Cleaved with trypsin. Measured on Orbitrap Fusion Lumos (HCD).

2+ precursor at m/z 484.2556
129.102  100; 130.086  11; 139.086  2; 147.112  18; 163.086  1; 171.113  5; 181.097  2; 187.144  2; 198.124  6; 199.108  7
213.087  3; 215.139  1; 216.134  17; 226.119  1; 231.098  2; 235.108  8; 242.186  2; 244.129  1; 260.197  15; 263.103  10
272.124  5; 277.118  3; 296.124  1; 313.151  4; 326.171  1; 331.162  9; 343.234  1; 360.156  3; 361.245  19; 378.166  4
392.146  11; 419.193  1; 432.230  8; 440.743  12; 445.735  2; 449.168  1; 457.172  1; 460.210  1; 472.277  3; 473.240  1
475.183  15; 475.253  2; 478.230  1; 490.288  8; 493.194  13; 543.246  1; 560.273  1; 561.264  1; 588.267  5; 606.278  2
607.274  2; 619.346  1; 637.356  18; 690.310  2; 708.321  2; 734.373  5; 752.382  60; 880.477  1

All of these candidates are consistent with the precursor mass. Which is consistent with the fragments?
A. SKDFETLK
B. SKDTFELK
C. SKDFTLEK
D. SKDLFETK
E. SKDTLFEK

Option A. Ion matches (b and y): 13 for A, 9 for B, 9 for C, 7 for D and 7 for E.

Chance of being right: 99%
Peak annotations:
mz,ion
147.11,y1
260.20,y2
361.25,y3
490.29,y4
637.36,y5
752.38,y6
880.48,y7
440.74,y7++
216.13,b2
331.16,b3
478.23,b4
607.27,b5
708.32,b6
129.10,y1-H2O
130.09,y1-NH3
242.19,y2-H2O
343.23,y3-H2O
472.28,y4-H2O
619.35,y5-H2O
734.37,y6-H2O
432.23,y7-NH3++
198.12,b2-H2O
199.11,b2-NH3
313.15,b3-H2O
690.31,b6-H2O
475.25,parent-H2O++
187.14,int TL-CO
213.09,int ET-H2O
215.14,int TL
231.10,int ET
235.11,int DF-CO
244.13,int KD
263.10,int DF
277.12,int FE
360.16,int FET-H2O
378.17,int FET
392.15,int DFE
493.19,int DFET